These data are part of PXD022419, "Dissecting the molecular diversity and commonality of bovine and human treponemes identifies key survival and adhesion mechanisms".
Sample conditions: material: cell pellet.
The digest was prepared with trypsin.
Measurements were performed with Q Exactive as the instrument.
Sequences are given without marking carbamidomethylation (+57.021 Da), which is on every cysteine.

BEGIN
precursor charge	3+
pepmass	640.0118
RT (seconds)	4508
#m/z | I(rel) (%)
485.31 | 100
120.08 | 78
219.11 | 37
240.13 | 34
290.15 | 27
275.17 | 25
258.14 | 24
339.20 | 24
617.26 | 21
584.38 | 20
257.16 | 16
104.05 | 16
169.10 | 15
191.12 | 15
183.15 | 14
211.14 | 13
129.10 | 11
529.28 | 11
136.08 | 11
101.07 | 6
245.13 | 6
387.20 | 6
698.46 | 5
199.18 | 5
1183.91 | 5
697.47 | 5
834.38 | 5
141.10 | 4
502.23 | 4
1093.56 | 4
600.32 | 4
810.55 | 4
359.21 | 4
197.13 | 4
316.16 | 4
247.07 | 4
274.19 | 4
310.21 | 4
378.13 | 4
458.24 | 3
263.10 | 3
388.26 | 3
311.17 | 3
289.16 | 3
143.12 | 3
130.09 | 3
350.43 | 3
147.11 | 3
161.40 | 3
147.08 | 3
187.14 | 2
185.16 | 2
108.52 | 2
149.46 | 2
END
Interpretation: FAAAPAAFDDMLIVPLQK
Estimated probability: 99%
Mods: none; Chemical formula: C90H140N20O24S; Share of listed intensity explained: 89%; Bond coverage: 12 of 17; Precursor neutral mass: 1917.014 Da; Order not shown by the fragments: F1-A2, A4-P5, F8-M11
Peak annotations: [(101.07, "immonium Q"), (104.05, "immonium M"), (120.08, "immonium F"), (129.10, "y1-H2O"), (130.09, "y1-NH3"), (141.10, "int. AP-CO"), (147.11, "y1"), (169.10, "int. AP"), (183.15, "int. PL-CO"), (191.12, "a2"), (197.13, "int. VP"), (211.14, "int. PL"), (219.11, "b2"), (240.13, "int. AAP"), (245.13, "int. ML"), (247.07, "int. DM"), (257.16, "y2-H2O"), (258.14, "y2-NH3"), (263.10, "int. FD"), (275.17, "y2"), (290.15, "b3"), (310.21, "int. IVP"), (311.17, "int. AAAP"), (339.20, "int. PLQ"), (378.13, "int. FDD"), (387.20, "int. PAAF"), (388.26, "y3"), (458.24, "b5"), (485.31, "y4"), (502.23, "int. PAAFD"), (529.28, "b6"), (584.38, "y5"), (600.32, "b7"), (617.26, "int. PAAFDD"), (697.47, "y6"), (810.55, "y7")]